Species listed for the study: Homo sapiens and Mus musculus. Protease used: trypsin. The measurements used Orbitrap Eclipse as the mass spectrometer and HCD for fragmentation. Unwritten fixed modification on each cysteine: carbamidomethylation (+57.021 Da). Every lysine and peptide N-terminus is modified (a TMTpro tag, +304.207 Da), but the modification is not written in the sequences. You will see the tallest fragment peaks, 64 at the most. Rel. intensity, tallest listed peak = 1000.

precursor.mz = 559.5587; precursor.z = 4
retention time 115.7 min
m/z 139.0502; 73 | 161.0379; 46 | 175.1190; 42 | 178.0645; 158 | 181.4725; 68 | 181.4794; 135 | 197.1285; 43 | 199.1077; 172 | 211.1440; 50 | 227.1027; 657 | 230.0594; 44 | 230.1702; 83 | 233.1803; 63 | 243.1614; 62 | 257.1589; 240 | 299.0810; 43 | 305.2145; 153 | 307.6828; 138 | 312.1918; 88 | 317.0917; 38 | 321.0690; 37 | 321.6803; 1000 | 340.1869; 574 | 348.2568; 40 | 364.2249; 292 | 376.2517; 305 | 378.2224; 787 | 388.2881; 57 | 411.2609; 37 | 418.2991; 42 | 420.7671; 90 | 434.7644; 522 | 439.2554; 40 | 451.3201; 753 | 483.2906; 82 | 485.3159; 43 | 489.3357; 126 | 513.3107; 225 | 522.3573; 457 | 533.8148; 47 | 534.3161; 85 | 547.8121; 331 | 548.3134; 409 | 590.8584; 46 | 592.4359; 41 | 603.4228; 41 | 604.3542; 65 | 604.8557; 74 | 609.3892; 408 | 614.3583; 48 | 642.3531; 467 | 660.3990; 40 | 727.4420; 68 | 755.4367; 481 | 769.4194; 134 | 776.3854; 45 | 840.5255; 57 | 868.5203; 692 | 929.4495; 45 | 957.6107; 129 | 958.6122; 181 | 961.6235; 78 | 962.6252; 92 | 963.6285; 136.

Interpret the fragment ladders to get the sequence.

Converting the precursor at m/z 559.5587 (4+) to neutral mass gives 2234.206 Da.

y ions in order from the C-terminus, measured from water plus a proton (19.018):
y1 451.3201: +432.3023 = K(+304.21)
y2 522.3573: +71.0372 = A
y3 609.3892: +87.0319 = S
y4 769.4194: +160.0302 = C(+57.02)
y5 929.4495: +160.0301 = C(+57.02)
Beyond the last y ion, up to the whole peptide (MH+): 1305.76 = an unassigned stretch

b series, N-terminal residue first, counted from a proton (1.007):
b1 376.2517: +375.2444 = A with the terminal +304.21
b2 513.3107: +137.0590 = H
b3 642.3531: +129.0424 = E
b4 755.4367: +113.0836 = L/I
b5 868.5203: +113.0836 = L/I

Joining the ladders at b 868.5203 and y 929.4495: 438.25 = an unassigned stretch

Together the steps give AHELL[gap 438.25]CCSAK, with each open stretch written as its mass. L = Leu or Ile.

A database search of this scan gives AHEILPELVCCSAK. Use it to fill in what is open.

438.25 = PELV (calculated 438.248)
The peptide's calculated mass is 2234.205 Da.

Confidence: 99%
Fragment assignments:
199.11	internal PE-28
211.14	internal LP
227.10	internal PE
257.16	b2(2+)
305.21	cleaved tag
321.07	internal CC
321.68	b3(2+)
340.19	internal LPE
348.26	a1
376.25	b1
378.22	b4(2+)
434.76	b5(2+)
439.26	internal PELV
451.32	y1
483.29	b6(2+)
485.32	a2
513.31	b2
522.36	y2
547.81	b7(2+)
548.31	b7(2+) iso1
604.35	b8(2+)
604.86	b8(2+) iso1
609.39	y3
614.36	a3
642.35	b3
727.44	a4
755.44	b4
769.42	y4
840.53	a5
868.52	b5
929.45	y5